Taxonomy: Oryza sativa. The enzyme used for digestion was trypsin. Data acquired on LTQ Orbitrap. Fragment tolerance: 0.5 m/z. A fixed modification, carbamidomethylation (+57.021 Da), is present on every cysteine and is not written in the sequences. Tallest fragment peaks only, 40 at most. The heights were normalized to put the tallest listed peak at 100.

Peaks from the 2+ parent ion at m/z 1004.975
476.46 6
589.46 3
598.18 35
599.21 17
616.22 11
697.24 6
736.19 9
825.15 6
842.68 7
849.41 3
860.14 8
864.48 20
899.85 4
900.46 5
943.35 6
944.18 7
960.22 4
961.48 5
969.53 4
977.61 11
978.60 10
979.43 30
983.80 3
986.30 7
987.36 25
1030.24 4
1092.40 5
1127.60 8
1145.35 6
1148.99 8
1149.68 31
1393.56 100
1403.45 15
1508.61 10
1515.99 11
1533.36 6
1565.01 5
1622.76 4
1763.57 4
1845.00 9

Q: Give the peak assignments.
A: y5 589.46, b5-H2O 598.18, b5 616.22, y12^2+ 697.24, y6 736.19, b7 860.14, y7 864.48, b8-NH3 900.46, y8-H2O 961.48, y8 979.43, b9 1030.24, y9 1092.40, b10-H2O 1127.60, b10 1145.35, y10 1149.68, y12 1393.56, b12-NH3 1403.45, y13 1508.61, y14 1622.76, b15 1763.57, b16-H2O 1845.00

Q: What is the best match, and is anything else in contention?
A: QEENDPFGLDQFLTEVK
Certainty: very high

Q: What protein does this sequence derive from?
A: SNW/SKI-interacting protein A (SKIPA, Q6K8D9), residues 548 to 564 (other genes whose proteins hold it: 1).

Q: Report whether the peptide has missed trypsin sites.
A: Count: 0.

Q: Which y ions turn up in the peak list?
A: y5, y6, y7, y8, y9, y10, y12, y13 and y14.